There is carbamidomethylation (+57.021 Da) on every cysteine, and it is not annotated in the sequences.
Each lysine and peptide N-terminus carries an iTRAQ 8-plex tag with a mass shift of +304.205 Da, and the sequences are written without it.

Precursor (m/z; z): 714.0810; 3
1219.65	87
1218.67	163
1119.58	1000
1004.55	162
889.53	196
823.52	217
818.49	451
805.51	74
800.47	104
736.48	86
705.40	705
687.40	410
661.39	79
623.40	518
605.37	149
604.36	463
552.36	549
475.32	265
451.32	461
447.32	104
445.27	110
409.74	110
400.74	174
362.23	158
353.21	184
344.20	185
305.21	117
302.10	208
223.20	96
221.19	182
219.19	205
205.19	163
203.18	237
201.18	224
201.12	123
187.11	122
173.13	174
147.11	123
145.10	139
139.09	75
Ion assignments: internal SL-CO = 173.13, internal VS = 187.11, internal SL = 201.12, internal AN(deam)D = 302.10, cleaved tag = 305.21, b1 = 362.23, a2 = 447.32, y1 = 451.32, b2 = 475.32, y2 = 552.36, b3 = 604.36, y3 = 623.40, b4-H2O = 687.40, b4 = 705.40, y4 = 736.48, b5-H2O = 800.47, y5-H2O = 805.51, b5 = 818.49, y5 = 823.52, b6 = 889.53, b7 = 1004.55, b8 = 1119.58
Best hit: GLETIAN(deam)DVVSLATK
P(correct): 99%
Modified residues: deamidation on N7
Monoisotopic mass: 2139.2248 Da
Backbone bonds with an ion: 13 of 14
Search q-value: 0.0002
Residues the ladder does not order: none

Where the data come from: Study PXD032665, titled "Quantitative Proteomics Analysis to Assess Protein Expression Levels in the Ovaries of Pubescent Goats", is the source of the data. The origin of the sample is Capra hircus. Protein cleavage by trypsin. MS used: Q Exactive HF.